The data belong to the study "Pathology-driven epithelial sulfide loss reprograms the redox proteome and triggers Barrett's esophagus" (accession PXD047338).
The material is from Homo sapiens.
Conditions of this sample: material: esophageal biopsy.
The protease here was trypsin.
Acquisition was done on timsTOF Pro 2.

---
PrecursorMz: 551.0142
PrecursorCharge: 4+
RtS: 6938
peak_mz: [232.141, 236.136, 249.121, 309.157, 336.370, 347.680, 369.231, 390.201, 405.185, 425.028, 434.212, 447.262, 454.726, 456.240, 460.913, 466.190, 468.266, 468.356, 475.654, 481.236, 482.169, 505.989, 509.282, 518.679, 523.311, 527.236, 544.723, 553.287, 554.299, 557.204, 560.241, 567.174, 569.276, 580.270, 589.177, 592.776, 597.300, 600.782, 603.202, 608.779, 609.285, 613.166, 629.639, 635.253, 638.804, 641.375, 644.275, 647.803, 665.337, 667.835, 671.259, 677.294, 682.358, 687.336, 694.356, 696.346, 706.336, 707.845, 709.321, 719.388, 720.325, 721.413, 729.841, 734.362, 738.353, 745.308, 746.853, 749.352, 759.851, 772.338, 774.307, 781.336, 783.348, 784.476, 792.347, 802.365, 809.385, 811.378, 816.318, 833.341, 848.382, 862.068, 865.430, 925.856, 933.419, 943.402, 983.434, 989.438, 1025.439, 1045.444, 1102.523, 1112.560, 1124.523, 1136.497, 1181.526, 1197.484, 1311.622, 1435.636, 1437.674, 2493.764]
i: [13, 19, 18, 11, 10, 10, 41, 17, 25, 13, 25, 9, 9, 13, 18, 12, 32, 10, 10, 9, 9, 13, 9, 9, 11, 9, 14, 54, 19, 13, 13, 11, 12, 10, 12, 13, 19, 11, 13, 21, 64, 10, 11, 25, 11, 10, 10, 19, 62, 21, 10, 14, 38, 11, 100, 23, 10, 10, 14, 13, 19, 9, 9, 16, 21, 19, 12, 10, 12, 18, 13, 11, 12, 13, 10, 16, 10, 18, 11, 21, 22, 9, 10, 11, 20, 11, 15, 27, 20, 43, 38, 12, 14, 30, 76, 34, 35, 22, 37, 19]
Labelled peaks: y6 (694.356) | b5 (665.337) | y10 (1102.523) | y4 (468.266) | y7 (833.341) | y5 (597.300) | b6-NH3 (811.378) | b3 (390.201) | y2 (232.141) | y14-H2O 2+ (759.851) | y13 2+ (687.336) | y7-NH3 (816.318) | y11 2+ (580.270) | y6 2+ (347.680)
Possible sequences:
- FLEFQYLTGGLVDPEVHGR + an aluminium ion in place of three protons (+23.958 Da) (site open), probable, 90%
Species: Homo sapiens
Observed mass: 2200.028 Da